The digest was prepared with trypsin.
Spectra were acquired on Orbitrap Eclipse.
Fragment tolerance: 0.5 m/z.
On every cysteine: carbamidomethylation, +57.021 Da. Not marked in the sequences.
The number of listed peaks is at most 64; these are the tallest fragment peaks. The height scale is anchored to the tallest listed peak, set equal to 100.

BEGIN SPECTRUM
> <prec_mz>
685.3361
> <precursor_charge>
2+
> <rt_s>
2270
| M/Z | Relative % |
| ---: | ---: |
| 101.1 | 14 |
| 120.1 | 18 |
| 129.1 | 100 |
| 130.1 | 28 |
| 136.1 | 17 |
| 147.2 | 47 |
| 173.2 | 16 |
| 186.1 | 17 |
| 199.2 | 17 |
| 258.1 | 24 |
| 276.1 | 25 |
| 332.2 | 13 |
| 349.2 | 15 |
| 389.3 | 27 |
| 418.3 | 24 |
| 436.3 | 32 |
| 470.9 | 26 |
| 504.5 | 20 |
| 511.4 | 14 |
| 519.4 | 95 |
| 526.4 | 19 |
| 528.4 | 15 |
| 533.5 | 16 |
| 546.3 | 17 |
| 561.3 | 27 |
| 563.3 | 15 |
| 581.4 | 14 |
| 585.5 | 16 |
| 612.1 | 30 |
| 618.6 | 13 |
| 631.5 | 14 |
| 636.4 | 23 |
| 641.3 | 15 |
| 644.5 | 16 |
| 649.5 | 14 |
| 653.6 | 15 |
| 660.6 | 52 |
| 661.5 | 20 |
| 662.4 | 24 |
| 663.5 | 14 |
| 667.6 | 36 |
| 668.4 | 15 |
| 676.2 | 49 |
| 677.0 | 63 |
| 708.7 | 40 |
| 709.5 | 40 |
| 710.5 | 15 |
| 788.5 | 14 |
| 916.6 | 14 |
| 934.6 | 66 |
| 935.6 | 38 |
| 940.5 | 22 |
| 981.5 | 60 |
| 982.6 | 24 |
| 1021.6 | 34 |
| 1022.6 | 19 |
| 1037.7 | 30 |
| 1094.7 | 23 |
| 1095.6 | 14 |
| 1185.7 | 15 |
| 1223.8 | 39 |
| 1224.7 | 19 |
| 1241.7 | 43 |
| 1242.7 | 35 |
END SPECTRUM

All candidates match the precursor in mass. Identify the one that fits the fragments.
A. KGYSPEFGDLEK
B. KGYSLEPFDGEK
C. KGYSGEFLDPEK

Choice A (KGYSPEFGDLEK).

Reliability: very high
What each peak is: 101.1 [a(1)]; 120.1 [Imm-F]; 129.1 [y(1)-H2O]; 136.1 [Imm-Y]; 147.2 [y(1)]; 186.1 [b(2)]; 276.1 [y(2)]; 332.2 [b(3)-NH3]; 349.2 [b(3)]; 389.3 [y(3)]; 418.3 [b(4)-H2O]; 436.3 [b(4)]; 504.5 [y(4)]; 511.4 [y(9)^2]; 533.5 [b(5)]; 561.3 [y(5)]; 644.5 [b(6)-H2O]; 662.4 [b(6)]; 676.2 [prec-H2O^2]; 708.7 [y(6)]; 916.6 [y(8)-H2O]; 934.6 [y(8)]; 935.6 [y(8)+i]; 981.5 [b(9)]; 982.6 [b(9)+i]; 1021.6 [y(9)]; 1022.6 [y(9)+i]; 1094.7 [b(10)]; 1095.6 [b(10)+i]; 1223.8 [b(11)]; 1224.7 [b(11)+i]; 1241.7 [y(11)]; 1242.7 [y(11)+i]